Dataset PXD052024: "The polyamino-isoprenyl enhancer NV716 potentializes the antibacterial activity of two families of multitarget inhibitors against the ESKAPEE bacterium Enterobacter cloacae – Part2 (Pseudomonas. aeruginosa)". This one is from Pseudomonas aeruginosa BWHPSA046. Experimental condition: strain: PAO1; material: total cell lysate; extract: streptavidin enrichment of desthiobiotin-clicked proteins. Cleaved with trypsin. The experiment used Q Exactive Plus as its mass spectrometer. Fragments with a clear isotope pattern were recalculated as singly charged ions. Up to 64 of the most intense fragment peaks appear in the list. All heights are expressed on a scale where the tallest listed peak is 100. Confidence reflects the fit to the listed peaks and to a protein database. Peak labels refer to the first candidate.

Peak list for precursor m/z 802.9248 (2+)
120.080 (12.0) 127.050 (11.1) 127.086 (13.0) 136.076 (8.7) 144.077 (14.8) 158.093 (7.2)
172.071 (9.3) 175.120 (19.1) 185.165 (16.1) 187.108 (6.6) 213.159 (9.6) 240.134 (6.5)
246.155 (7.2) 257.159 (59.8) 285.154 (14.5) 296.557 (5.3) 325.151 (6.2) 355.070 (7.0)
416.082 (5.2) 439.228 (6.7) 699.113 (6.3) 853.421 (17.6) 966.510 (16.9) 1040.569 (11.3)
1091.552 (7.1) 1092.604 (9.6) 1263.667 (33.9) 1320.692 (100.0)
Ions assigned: 175.12 = y1, 853.42 = y6, 966.51 = y7, 1263.67 = y10, 1320.69 = y11, 172.07 = b1, 285.15 = b2, 439.23 = b4, 158.09 = y1-NH3, 325.15 = b3-NH3, 144.08 = a1, 257.16 = a2, 136.08 = immonium Y
Peptide: (+57.02)-NLGPSLIEWVTYR - 0.80